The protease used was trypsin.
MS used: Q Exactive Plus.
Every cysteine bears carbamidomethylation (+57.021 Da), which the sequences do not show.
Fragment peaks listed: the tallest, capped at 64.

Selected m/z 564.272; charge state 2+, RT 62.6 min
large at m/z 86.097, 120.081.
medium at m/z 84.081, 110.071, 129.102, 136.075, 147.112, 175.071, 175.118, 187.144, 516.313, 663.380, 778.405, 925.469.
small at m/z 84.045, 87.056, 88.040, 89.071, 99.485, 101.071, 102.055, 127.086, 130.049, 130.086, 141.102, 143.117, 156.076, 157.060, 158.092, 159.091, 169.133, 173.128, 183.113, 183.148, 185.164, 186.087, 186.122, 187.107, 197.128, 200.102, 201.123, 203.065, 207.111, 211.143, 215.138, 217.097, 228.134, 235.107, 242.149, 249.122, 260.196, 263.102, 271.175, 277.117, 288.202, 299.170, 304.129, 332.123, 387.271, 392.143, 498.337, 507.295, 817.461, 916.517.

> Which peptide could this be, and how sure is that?
DSFDFEVLR (prob. 0.99)

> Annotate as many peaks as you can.
| m/z | ion |
|---|---|
| 84.045 | immonium E-H2O |
| 86.097 | immonium L/I |
| 88.040 | a1+ |
| 102.055 | immonium E |
| 120.081 | immonium F |
| 158.092 | y1-NH3+ |
| 175.071 | a2+ |
| 175.118 | y1+ |
| 203.065 | b2+ |
| 207.111 | internal SF-CO |
| 217.097 | internal SF-H2O |
| 235.107 | internal SF |
| 249.122 | internal FE-CO |
| 263.102 | internal FD |
| 271.175 | y2-NH3+ |
| 277.117 | internal FE |
| 288.202 | y2+ |
| 332.123 | b3-H2O+ |
| 387.271 | y3+ |
| 392.143 | internal DFE |
| 516.313 | y4+ |
| 663.380 | y5+ |
| 778.405 | y6+ |
| 925.469 | y7+ |